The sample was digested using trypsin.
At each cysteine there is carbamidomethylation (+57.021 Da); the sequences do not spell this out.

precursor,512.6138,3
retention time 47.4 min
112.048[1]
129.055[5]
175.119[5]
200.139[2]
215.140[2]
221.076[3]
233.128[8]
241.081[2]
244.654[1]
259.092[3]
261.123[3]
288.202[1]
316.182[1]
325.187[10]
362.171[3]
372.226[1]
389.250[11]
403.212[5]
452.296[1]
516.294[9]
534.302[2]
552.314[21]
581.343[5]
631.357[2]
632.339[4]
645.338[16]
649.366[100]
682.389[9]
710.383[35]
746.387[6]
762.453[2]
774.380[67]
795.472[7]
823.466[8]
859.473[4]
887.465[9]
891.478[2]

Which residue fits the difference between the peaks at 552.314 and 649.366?
A gap of 97.052 fits proline (P), residue mass 97.053.

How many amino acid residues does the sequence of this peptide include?
Residues: 12.

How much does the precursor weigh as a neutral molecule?
1534.820 Da [(m/z − 1.00728) × 3].

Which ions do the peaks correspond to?
175.119 (y1 +R) | 288.202 (y2 +L) | 389.250 (y3 +T) | 552.314 (y4 +Y) | 649.366 (y5 +P) | 325.187 (y5(2+)) | 762.453 (y6 +I) | 403.212 (b3 +RM(ox)V) | 516.294 (b4 +I) | 645.338 (b5 +E) | 774.380 (b6 +E) | 887.465 (b7 +I) | 372.226 (y3-NH3) | 534.302 (y4-H2O) | 631.357 (y5-H2O) | 632.339 (y5-NH3) | 316.182 (y5-H2O(2+)) | 452.296 (b4-CH4SO) | 581.343 (b5-CH4SO) | 710.383 (b6-CH4SO) | 823.466 (b7-CH4SO) | 746.387 (a6) | 859.473 (a7) | 215.140 (TL internal) | 233.128 (PY-CO internal) | 241.081 (EE-H2O internal) | 259.092 (EE internal) | 261.123 (PY internal) | 362.171 (PYT internal)

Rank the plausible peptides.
{"RM(ox)VIEEIPYTLR": 0.99}

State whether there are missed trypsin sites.
1 skipped, after R1.

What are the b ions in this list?
b3, b4, b5, b6 and b7.

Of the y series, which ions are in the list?
y1, y2, y3, y4, y5 and y6.